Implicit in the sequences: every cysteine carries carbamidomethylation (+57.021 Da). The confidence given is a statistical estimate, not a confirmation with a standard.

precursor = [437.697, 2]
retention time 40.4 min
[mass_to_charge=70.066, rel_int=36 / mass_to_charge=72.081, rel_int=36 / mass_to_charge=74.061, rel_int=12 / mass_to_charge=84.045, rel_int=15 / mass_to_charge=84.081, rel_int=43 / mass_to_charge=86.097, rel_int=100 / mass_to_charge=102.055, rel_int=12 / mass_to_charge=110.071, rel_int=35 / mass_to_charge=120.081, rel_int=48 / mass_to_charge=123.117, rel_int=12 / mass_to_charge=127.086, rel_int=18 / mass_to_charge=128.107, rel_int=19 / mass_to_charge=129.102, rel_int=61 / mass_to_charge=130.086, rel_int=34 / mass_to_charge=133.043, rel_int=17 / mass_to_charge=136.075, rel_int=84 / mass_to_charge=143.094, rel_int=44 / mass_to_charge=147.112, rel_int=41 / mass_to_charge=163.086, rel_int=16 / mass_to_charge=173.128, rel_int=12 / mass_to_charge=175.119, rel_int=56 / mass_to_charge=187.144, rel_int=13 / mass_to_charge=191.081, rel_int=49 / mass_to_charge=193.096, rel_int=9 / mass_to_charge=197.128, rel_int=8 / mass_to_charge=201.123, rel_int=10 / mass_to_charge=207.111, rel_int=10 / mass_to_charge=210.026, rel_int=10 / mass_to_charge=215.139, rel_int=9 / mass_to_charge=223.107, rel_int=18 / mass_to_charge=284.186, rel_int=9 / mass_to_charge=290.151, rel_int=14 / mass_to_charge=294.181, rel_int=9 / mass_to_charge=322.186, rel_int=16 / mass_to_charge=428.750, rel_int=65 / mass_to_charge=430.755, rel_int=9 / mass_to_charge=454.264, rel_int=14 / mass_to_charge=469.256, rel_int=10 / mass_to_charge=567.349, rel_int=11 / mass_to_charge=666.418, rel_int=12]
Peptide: CGSTFFR, probability 0.90
Modifications: only the fixed ones
Calculated monoisotopic mass: 873.3803 Da
Intensity explained: 15%
Cleavages seen: 3 of 6
From protein: Calcium uptake protein 2, mitochondrial (Micu2, Q8CD10)
Protein positions: 141-147
Order taken from the database: C1-T4
Annotated peaks: 175.12 (y1) | 322.19 (y2) | 469.26 (y3) | 133.04 (a1) | 74.06 (Imm-T) | 120.08 (Imm-F)

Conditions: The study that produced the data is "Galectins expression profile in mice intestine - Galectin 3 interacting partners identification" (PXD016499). Sampled organism(s): Mus musculus. Recorded for this sample: strain: C57BL/6; material: jejunum enterocytes. Proteins were digested with trypsin. Frag. method: HCD.